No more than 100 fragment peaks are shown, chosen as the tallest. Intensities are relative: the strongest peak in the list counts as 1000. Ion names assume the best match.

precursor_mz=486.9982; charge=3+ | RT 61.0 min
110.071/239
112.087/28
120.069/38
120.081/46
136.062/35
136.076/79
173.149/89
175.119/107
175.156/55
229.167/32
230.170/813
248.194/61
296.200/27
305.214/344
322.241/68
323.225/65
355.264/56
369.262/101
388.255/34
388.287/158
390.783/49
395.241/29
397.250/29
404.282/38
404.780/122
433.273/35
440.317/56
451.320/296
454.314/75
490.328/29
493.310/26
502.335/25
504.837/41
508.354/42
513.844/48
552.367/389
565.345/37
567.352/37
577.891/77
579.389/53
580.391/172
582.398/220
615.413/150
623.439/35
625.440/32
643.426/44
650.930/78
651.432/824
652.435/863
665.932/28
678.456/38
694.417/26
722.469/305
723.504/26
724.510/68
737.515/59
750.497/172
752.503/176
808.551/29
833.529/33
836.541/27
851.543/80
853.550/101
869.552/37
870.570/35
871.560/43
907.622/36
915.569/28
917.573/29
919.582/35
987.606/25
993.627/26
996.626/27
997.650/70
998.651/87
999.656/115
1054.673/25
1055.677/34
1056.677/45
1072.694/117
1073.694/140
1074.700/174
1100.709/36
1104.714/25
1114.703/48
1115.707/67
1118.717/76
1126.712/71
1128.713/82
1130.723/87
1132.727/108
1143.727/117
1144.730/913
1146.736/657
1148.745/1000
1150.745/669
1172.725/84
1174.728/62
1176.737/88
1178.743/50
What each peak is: 651.43 -> y5, 305.21 -> cleaved tag, 722.47 -> y6, 110.07 -> H immonium, 404.78 -> b2^2, 175.12 -> y1, 369.26 -> b1^2, 737.52 -> b1, 808.55 -> b2, 112.09 -> R-17 immonium
Match: (+304.21)-K(+304.21)AHLILR (low)
Observed mass: 1457.973 Da

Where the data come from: The biological material was derived from Homo sapiens. The protease here was trypsin. Recorded with HCD fragmentation (instrument: Orbitrap Exploris 480).